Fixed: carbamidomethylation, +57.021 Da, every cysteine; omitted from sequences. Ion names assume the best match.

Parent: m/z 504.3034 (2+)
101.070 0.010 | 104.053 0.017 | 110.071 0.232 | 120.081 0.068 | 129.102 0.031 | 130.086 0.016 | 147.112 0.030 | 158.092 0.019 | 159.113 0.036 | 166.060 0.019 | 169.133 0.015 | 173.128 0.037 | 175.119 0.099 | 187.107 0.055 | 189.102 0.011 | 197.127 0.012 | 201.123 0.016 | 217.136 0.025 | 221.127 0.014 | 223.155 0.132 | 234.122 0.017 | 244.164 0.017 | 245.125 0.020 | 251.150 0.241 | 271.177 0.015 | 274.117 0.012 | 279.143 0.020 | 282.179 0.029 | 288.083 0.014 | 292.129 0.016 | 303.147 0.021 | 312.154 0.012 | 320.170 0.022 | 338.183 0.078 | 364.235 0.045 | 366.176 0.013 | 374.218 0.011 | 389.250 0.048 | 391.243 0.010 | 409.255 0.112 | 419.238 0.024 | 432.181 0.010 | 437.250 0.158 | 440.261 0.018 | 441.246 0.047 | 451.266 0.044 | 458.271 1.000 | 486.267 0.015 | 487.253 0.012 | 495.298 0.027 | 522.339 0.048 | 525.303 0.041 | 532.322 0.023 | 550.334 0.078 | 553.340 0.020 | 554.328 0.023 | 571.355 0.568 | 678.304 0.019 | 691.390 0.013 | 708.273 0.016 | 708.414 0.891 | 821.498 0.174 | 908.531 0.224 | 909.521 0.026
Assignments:
110.071: imm(H)
158.092: y1-NH3
159.113: a2
169.133: PV-CO internal
173.128: SI-CO internal
175.119: y1
187.107: b2
197.127: PV internal
201.123: SI internal
221.127: y4-NH3++
223.155: IH-CO internal
245.125: y2-NH3
251.150: IH internal
282.179: b3-H2O
320.170: SIH-H2O internal
338.183: SIH internal
364.235: IHL internal
409.255: a4
419.238: b4-H2O
437.250: b4
440.261: y4-H2O
441.246: y4-NH3
451.266: SIHL internal
458.271: y4
495.298: p-H2O++
522.339: a5
532.322: b5-H2O
550.334: b5
553.340: y5-H2O
554.328: y5-NH3
571.355: y5
691.390: y6-NH3
708.414: y6
821.498: y7
908.531: y8
Hits:
1. VSIHLPVSR (99%)
PTMs: none
Elemental formula: C45H78N14O12
Calculated monoisotopic mass: 1006.5924 Da
Share of listed intensity explained: 89%
Bonds covered: 6 of 8
Observed mass: 1006.592 Da

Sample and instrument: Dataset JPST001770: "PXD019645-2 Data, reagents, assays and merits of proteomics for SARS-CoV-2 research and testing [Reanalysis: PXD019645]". Digestion was done with trypsin. Note that the instrument was Orbitrap Fusion Lumos.